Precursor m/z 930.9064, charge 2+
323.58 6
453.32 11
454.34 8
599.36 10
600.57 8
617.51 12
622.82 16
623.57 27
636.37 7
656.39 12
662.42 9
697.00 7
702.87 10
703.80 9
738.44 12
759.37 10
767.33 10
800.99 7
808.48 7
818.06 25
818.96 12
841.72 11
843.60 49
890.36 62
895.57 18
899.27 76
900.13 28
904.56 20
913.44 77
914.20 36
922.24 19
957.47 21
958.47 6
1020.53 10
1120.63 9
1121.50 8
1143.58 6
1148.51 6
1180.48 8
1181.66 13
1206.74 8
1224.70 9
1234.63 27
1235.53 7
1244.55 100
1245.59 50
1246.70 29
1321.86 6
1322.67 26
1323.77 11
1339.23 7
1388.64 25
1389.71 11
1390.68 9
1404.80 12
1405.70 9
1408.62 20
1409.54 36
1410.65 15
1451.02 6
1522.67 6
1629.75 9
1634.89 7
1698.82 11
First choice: [+26.0157]-QGQISSNYDDAM[+15.9949]QFSK - 0.40; else other - 0.60
Fragment annotation:
323.58 6 ?
453.32 11 b4
454.34 8 ?
599.36 10 a6
600.57 8 ?
617.51 12 ?
622.82 16 ?
623.57 27 ?
636.37 7 ?
656.39 12 y5
662.42 9 ?
697.00 7 ?
702.87 10 ?
703.80 9 ?
738.44 12 ?
759.37 10 ?
767.33 10 ?
800.99 7 ?
808.48 7 ?
818.06 25 ?
818.96 12 ?
841.72 11 ?
843.60 49 ?
890.36 62 ?
895.57 18 ?
899.27 76 ?
900.13 28 ?
904.56 20 b8
913.44 77 ?
914.20 36 ?
922.24 19 p-H2O 2+
957.47 21 y8
958.47 6 y8 iso1
1020.53 10 ?
1120.63 9 y9
1121.50 8 y9 iso1
1143.58 6 ?
1148.51 6 ?
1180.48 8 ?
1181.66 13 ?
1206.74 8 ?
1224.70 9 ?
1234.63 27 y10
1235.53 7 y10 iso1
1244.55 100 ?
1245.59 50 ?
1246.70 29 ?
1321.86 6 y11
1322.67 26 ?
1323.77 11 ?
1339.23 7 ?
1388.64 25 ?
1389.71 11 ?
1390.68 9 ?
1404.80 12 ?
1405.70 9 ?
1408.62 20 y12
1409.54 36 ?
1410.65 15 ?
1451.02 6 ?
1522.67 6 ?
1629.75 9 ?
1634.89 7 ?
1698.82 11 ?

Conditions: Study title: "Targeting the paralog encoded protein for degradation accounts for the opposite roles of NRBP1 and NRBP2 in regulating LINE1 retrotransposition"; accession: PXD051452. Species of origin: Homo sapiens. Sample details: strain: MCF-7; material: cells; extract: immunoprecipitate, in-gel trypsin digest. Protease for the digest: trypsin. Fragments were measured at unit resolution, so match them within 0.5 m/z.